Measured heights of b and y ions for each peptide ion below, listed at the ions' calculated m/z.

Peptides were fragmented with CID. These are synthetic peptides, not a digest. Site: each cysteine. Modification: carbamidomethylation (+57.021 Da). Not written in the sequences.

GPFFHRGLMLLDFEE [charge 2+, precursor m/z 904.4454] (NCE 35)
x=277.103 y=20 y2,
x=424.171 y=30 y3,
x=456.746 y=20 b8²⁺,
x=522.266 y=50 b9²⁺,
x=539.198 y=30 y4,
x=578.808 y=150 b10²⁺,
x=586.277 y=50 b5,
x=635.350 y=210 b11²⁺,
x=652.282 y=40 y5,
x=680.340 y=30 y11²⁺,
x=692.863 y=809 b12²⁺,
x=742.378 y=80 b6,
x=753.874 y=70 y12²⁺,
x=765.367 y=70 y6,
x=766.398 y=460 b13²⁺,
x=799.400 y=40 b7,
x=827.408 y=30 y13²⁺,
x=830.919 y=999 b14²⁺,
x=875.935 y=20 y14²⁺,
x=896.407 y=30 y7,
x=912.484 y=90 b8,
x=1043.524 y=190 b9,
x=1066.513 y=10 y9,
x=1156.608 y=200 b10,
x=1222.614 y=70 y10,
x=1269.693 y=210 b11,
x=1359.673 y=60 y11,
x=1384.719 y=150 b12,
x=1506.741 y=30 y12,
x=1531.788 y=20 b13

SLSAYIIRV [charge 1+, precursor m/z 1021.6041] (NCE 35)
x=359.193 y=30 b4,
x=387.271 y=40 y3,
x=500.355 y=40 y4,
x=522.256 y=190 b5,
x=635.340 y=220 b6,
x=663.419 y=70 y5,
x=734.456 y=120 y6,
x=748.424 y=60 b7,
x=821.488 y=70 y7,
x=904.525 y=999 b8,
x=934.572 y=30 y8

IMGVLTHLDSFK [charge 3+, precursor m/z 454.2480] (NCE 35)
x=245.132 y=60 b2,
x=424.219 y=10 y7²⁺,
x=480.761 y=50 y8²⁺,
x=530.295 y=10 y9²⁺,
x=558.806 y=999 y10²⁺,
x=624.326 y=160 y11²⁺

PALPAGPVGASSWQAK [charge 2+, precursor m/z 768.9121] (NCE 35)
x=282.181 y=150 b3,
x=346.208 y=20 y3,
x=379.234 y=20 b4,
x=450.271 y=60 b5,
x=507.293 y=120 b6,
x=515.769 y=20 y10²⁺,
x=532.288 y=30 y4,
x=544.280 y=60 y11²⁺,
x=604.345 y=30 b7,
x=619.320 y=90 y5,
x=628.325 y=999 y13²⁺,
x=684.867 y=400 y14²⁺,
x=703.414 y=130 b8,
x=706.352 y=110 y6,
x=720.386 y=20 y15²⁺,
x=760.435 y=150 b9,
x=777.389 y=40 y7,
x=831.472 y=60 b10,
x=834.410 y=160 y8,
x=918.504 y=30 b11,
x=933.479 y=30 y9,
x=1005.536 y=20 b12,
x=1030.532 y=300 y10,
x=1087.553 y=230 y11,
x=1158.590 y=60 y12,
x=1191.616 y=20 b13,
x=1255.643 y=879 y13,
x=1319.674 y=20 b14,
x=1368.727 y=20 y14,
x=1390.711 y=30 b15

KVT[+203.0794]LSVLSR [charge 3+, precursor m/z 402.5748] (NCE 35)
x=175.119 y=50 y1,
x=188.121 y=130 y3²⁺,
x=237.655 y=150 y4²⁺,
x=262.151 y=529 y2,
x=281.171 y=70 y5²⁺,
x=323.195 y=70 b4²⁺,
x=366.711 y=490 b5²⁺,
x=375.235 y=999 y3,
x=416.245 y=559 b6²⁺,
x=472.787 y=639 b7²⁺,
x=474.303 y=340 y4,
x=489.777 y=20 y7²⁺,
x=516.303 y=110 b8²⁺,
x=561.336 y=110 y5,
x=645.382 y=40 b4,
x=732.414 y=130 b5,
x=831.482 y=140 b6

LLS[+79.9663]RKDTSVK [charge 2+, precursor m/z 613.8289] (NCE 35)
x=227.175 y=70 b2,
x=246.181 y=60 y2,
x=333.213 y=60 y3,
x=394.174 y=50 b3,
x=417.246 y=90 y7²⁺,
x=434.261 y=999 y4,
x=447.726 y=60 b7²⁺,
x=491.242 y=60 b8²⁺,
x=500.745 y=609 y8²⁺,
x=540.776 y=140 b9²⁺,
x=549.288 y=190 y5,
x=550.275 y=519 b4,
x=557.287 y=340 y9²⁺,
x=677.383 y=120 y6,
x=678.370 y=110 b5,
x=793.397 y=280 b6,
x=833.484 y=60 y7,
x=894.444 y=30 b7,
x=981.477 y=20 b8,
x=1000.482 y=130 y8,
x=1080.545 y=140 b9

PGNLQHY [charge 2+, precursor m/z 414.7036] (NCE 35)
x=155.081 y=191 b2,
x=182.081 y=415 y1,
x=269.124 y=314 b3,
x=319.140 y=573 y2,
x=324.167 y=999 b6²⁺,
x=366.177 y=22 y6²⁺,
x=382.208 y=191 b4,
x=447.199 y=123 y3,
x=510.267 y=427 b5,
x=560.283 y=157 y4,
x=647.326 y=494 b6,
x=674.326 y=348 y5,
x=731.347 y=595 y6

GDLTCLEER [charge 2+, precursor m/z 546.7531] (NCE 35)
x=173.056 y=30 b2,
x=175.119 y=80 y1,
x=286.140 y=190 b3,
x=304.162 y=460 y2,
x=353.663 y=30 y5²⁺,
x=387.187 y=410 b4,
x=404.187 y=80 y6²⁺,
x=433.204 y=549 y3,
x=460.729 y=579 y7²⁺,
x=518.242 y=260 y8²⁺,
x=660.302 y=180 b6,
x=706.319 y=999 y5,
x=789.345 y=140 b7,
x=807.367 y=679 y6,
x=918.387 y=120 b8,
x=920.451 y=50 y7

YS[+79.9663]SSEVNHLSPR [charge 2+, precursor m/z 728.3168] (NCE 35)
x=272.172 y=270 y2,
x=331.069 y=30 b2,
x=359.204 y=599 y3,
x=362.198 y=20 y6²⁺,
x=411.733 y=30 y7²⁺,
x=418.101 y=10 b3,
x=472.288 y=220 y4,
x=476.254 y=20 y8²⁺,
x=519.770 y=120 y9²⁺,
x=563.286 y=999 y10²⁺,
x=609.347 y=270 y5,
x=634.176 y=120 b5,
x=641.261 y=60 b11²⁺,
x=646.785 y=70 y11²⁺,
x=723.390 y=100 y6,
x=822.458 y=200 y7,
x=847.287 y=50 b7,
x=951.501 y=70 y8,
x=984.346 y=40 b8,
x=1038.533 y=50 y9,
x=1097.430 y=180 b9,
x=1125.565 y=30 y10,
x=1184.462 y=90 b10,
x=1281.515 y=10 b11